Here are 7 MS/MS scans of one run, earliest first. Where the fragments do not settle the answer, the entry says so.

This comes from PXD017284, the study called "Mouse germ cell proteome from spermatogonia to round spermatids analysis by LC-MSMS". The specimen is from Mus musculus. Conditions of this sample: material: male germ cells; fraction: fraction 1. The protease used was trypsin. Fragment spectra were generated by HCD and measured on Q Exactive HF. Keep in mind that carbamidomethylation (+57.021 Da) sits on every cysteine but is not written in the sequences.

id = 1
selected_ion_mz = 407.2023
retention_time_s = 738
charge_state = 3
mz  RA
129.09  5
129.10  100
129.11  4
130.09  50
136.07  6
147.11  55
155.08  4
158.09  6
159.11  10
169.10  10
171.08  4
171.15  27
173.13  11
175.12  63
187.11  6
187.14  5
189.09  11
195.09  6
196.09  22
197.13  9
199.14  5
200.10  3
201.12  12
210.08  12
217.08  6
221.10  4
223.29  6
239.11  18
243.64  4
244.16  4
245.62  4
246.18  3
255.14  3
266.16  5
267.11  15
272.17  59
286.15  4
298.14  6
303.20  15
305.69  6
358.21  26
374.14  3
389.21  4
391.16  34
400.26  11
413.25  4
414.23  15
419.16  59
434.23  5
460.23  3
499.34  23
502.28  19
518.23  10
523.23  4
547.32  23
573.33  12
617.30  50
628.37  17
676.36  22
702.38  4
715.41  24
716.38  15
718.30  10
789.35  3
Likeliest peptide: HKEVEAAQGVK with an aluminium ion in place of three protons (+23.958 Da) (unlocalised)
How sure: very likely, 90%
Assignments: 129.10: y1-18; 419.16: b3; 147.11: y1; 130.09: y1-17; 391.16: a3; 303.20: y3; 414.23: y4-17; 210.08: b3^2; 573.33: y6; 718.30: b6; 518.23: b4; 266.16: b2; 702.38: y7; 246.18: y2; 789.35: b7

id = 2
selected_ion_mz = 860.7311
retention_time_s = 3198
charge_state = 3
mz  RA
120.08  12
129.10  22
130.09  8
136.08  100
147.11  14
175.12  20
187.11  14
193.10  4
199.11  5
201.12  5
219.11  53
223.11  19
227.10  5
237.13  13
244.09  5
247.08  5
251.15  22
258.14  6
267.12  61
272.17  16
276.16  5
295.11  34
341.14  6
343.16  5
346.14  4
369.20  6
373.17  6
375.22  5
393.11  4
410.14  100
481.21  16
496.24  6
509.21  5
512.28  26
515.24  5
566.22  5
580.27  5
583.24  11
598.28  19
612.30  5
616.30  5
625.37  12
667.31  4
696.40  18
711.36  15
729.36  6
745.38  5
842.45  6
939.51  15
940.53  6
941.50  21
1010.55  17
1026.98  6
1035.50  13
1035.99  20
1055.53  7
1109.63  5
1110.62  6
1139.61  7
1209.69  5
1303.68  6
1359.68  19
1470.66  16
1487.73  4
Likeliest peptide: YMDVPENNQQGYEAGSVALHVEK as its M+2 isotope
How sure: near certain, 98%
Assignments: 136.08: imm Y; 410.14: b3; 267.12: a2; 295.11: b2; 512.28: y4; 251.15: int. LH; 129.10: y1-18; 1359.68: y13; 696.40: y6; 1010.55: y10; 481.21: a4; 939.51: y9; 187.11: int. SV; 147.11: y1; 1035.50: y19^2; 237.13: int. HV; 625.37: y5; 583.24: int. PENNQ; 130.09: y1-17; 1139.61: y11; 258.14: y2-18; 341.14: int. PEN; 1026.98: y19-17^2; 276.16: y2; 375.22: y3; 199.11: int. PE-28; 509.21: b4; 247.08: int. MD; 227.10: int. PE; 244.09: int. EN; 1487.73: y14; 346.14: int. MDV

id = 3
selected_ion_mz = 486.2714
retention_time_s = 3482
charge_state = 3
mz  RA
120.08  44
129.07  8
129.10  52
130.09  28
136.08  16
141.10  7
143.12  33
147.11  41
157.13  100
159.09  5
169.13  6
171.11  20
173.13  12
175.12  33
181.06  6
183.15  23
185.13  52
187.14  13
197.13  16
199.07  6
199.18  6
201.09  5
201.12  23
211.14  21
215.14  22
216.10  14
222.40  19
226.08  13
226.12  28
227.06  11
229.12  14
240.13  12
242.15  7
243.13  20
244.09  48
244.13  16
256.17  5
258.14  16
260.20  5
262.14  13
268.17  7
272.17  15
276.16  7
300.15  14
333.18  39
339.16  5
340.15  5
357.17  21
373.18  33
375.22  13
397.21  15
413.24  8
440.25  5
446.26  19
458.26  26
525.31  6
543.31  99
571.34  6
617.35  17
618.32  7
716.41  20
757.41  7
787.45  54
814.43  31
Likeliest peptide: DKTLLQDVPLGEK as its M+1 isotope
How sure: near certain, 99%
Assignments: 543.31: y5; 129.10: y1-18; 147.11: y1; 333.18: y3; 814.43: b7; 130.09: y1-17; 226.12: b2-18; 458.26: b4; 357.17: int. LQD; 446.26: y4; 244.13: b2; 258.14: y2-18; 397.21: int. PLGE; 300.15: int. LGE; 757.41: y7; 276.16: y2; 268.17: int. PLG; 571.34: b5; 525.31: y5-18; 440.25: b4-18

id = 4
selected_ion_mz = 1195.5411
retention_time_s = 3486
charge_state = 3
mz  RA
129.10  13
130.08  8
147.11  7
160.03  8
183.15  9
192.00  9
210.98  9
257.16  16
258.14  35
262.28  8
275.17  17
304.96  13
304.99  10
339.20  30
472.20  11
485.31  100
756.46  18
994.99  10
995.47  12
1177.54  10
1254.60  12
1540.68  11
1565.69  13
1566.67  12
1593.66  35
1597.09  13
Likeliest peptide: LENDLFGPHDCSHAPPDNYQNTSTDGTLPLQK as its M+3 isotope
How sure: toss-up, 45%
Other possibilities: LENDLFGPHDCSHAPPDN[+0.9840]YQNTSTDGTLPLQK as its M+2 isotope (long shot, 5%); LENDLFGPHDCSHAPPDNYQN[+0.9840]TSTDGTLPLQK as its M+2 isotope (long shot, 5%)
Either deamidation, or the instrument picked a heavier isotope.
Assignments under the best match: 485.31: y4; 1593.66: b14; 258.14: y2-17; 339.20: int. PLQ; 756.46: y7; 275.17: y2; 257.16: y2-18; 129.10: y1-18; 472.20: b4; 994.99: y18^2; 130.08: y1-17; 147.11: y1

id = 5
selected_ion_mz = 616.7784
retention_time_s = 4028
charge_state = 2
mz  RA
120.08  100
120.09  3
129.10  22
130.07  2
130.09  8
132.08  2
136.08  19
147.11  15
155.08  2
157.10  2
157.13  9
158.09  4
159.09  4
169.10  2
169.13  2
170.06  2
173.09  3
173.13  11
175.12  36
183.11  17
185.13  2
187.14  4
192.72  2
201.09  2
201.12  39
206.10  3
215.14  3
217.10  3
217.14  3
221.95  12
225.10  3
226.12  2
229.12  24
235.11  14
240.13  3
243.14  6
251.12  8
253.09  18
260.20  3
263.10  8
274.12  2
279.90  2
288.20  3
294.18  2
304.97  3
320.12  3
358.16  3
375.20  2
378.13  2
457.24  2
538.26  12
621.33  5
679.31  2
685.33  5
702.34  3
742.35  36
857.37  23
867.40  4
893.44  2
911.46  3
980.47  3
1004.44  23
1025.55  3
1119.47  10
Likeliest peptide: LDFN[+0.9840]GFYAER
How sure: near certain, 99%
Precursor error: -7.1 ppm
Assignments: 120.08: imm F; 201.12: a2; 742.35: y6; 175.12: y1; 229.12: b2; 1004.44: y8; 857.37: y7; 136.08: imm Y; 235.11: int. YA; 538.26: y4; 1119.47: y9; 263.10: int. DF; 685.33: y5; 158.09: y1-17; 320.12: int. FN[+0.9840]G; 173.09: int. AE-28; 375.20: y3; 201.09: int. AE

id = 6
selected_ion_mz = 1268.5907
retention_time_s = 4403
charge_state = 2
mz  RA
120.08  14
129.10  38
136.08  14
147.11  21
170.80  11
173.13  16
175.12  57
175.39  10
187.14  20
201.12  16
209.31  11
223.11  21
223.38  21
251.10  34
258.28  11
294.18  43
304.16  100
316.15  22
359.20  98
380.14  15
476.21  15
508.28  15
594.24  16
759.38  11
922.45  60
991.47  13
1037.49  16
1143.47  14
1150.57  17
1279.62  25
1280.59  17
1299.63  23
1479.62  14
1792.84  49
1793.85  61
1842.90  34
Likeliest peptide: SDIYDVGAGQHLELDYASLEPSR as its M+1 isotope
How sure: likely, 75%
Other possibilities: SDIYDVGAGQ[+0.9840]HLELDYASLEPSR (long shot, 15%)
Either deamidation, or the instrument picked a heavier isotope.
Assignments under the best match: 359.20: y3; 922.45: y8; 175.12: y1; 1842.90: y17; 1279.62: y11; 316.15: b3; 1150.57: y10; 1037.49: y9; 594.24: b5; 136.08: imm Y

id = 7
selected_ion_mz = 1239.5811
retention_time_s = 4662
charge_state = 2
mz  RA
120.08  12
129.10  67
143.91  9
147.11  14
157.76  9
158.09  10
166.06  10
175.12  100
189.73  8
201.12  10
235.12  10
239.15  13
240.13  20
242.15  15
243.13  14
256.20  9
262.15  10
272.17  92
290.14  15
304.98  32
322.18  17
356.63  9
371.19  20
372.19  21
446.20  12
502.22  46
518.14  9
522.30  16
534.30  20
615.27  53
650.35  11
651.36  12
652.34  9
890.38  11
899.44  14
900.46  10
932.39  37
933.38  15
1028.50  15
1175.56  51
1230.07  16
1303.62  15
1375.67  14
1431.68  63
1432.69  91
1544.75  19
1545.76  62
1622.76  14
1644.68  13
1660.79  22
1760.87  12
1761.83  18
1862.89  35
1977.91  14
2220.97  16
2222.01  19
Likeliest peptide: KQDQDTTDLGAQFEFTETVFR as its M+2 isotope
How sure: near certain, 98%
Assignments: 175.12: y1; 1432.69: y12 M+1; 1431.68: y12; 1545.76: y13 M+1; 615.27: b5; 1175.56: y9; 932.39: b8; 372.19: b3; 240.13: b2-17; 1544.75: y13; 322.18: y2; 522.30: y4; 1230.07: p-17^2; 242.15: int. LGA; 1028.50: y8; 1303.62: y10; 899.44: y7; 239.15: b2-18; 1760.87: y15; 120.08: imm F; 158.09: y1-17